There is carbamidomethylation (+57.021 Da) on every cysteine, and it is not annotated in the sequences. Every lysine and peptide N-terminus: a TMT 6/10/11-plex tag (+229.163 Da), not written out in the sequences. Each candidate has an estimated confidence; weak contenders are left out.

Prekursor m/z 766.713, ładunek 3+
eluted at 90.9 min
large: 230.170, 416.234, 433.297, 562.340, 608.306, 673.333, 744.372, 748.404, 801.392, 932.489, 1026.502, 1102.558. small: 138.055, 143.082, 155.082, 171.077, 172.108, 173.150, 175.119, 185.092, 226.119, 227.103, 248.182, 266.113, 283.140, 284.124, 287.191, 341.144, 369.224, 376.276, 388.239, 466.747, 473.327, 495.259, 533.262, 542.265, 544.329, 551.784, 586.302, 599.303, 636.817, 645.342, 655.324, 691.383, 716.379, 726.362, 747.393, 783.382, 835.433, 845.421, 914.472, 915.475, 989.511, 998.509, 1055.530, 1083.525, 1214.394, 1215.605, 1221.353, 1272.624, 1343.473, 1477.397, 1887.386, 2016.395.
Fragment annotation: y1 = 376.276, y2 = 433.297, y3 = 562.340, y4 = 691.383, y5 = 748.404, y6 = 835.433, y7 = 932.489, y7²⁺ = 466.747, y8 = 989.511, y8²⁺ = 495.259, y9 = 1102.558, y9²⁺ = 551.784, y10 = 1215.605, y10²⁺ = 608.306, y11 = 1272.624, y11²⁺ = 636.817, b1 = 287.191, b2 = 416.234, b4 = 586.302, b5 = 673.333, b6 = 744.372, b7 = 801.392, b9 = 1026.502, b10 = 1083.525, y3-H2O = 544.329, y7-H2O = 914.472, y10-H2O²⁺ = 599.303, b5-H2O = 655.324, b6-H2O = 726.362, b7-H2O = 783.382, a2 = 388.239, a5 = 645.342, a6 = 716.379, a9 = 998.509, a10 = 1055.530, int. P[+15.9949]G-CO = 143.082, int. GP = 155.082, int. P[+15.9949]G = 171.077, int. PS = 185.092, int. PQ = 226.119, int. P[+15.9949]P[+15.9949] = 227.103, int. GPQ = 283.140, int. GP[+15.9949]P[+15.9949] = 284.124, int. GP[+15.9949]P[+15.9949]G = 341.144, tag ion = 230.170
First choice: GEP[+15.9949]GSAGPQGP[+15.9949]P[+15.9949]GPSGEEGK
Estimated confidence: 75%
Precursor neutral mass: 2297.117 Da

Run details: Sample source (organism): Homo sapiens. Digestion enzyme: trypsin. The spectra come from Q Exactive, and fragmentation was by HCD.